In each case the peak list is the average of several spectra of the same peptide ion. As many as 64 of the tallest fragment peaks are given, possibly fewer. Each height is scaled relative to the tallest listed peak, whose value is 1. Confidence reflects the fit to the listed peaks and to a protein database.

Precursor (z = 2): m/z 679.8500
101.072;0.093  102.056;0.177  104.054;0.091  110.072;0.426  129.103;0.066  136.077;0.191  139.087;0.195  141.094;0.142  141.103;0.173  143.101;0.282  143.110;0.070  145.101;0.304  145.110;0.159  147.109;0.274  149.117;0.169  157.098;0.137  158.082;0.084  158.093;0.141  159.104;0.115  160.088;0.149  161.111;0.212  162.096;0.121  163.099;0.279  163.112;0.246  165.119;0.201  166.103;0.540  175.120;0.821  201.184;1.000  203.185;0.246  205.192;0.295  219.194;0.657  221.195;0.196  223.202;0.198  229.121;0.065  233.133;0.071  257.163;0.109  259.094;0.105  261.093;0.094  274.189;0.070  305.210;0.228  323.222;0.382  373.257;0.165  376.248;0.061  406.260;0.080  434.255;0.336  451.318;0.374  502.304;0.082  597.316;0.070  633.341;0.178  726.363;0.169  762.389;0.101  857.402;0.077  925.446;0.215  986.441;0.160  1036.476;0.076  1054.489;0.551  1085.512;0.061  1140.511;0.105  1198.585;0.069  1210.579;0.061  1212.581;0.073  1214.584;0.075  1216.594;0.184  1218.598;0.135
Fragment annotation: 175.120 = y1 +R; 274.189 = y2 +V; 373.257 = y3 +V; 502.304 = y4 +E; 633.341 = y5 +M; 762.389 = y6 +E; 925.446 = y7 +Y; 434.255 = b1 +[iTRAQ8plex]-E; 597.316 = b2 +Y; 726.363 = b3 +E; 857.402 = b4 +M; 986.441 = b5 +E; 1085.512 = b6 +V; 158.093 = y1-17; 257.163 = y2-17; 406.260 = a1; 102.056 = imm. E; 104.054 = imm. M; 136.077 = imm. Y; 305.210 = whole tag
Top candidate: [iTRAQ8plex]-EYEMEVVR (99%)
Chemical formula: C52[13C]7H95N14[15N]O19S
Calculated mass: 1357.6855 Da
Share of listed intensity explained: 27%
Bond coverage: 7 of 7
Residues the ladder does not order: none

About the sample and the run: The material is from Escherichia coli. Fragmentation = HCD.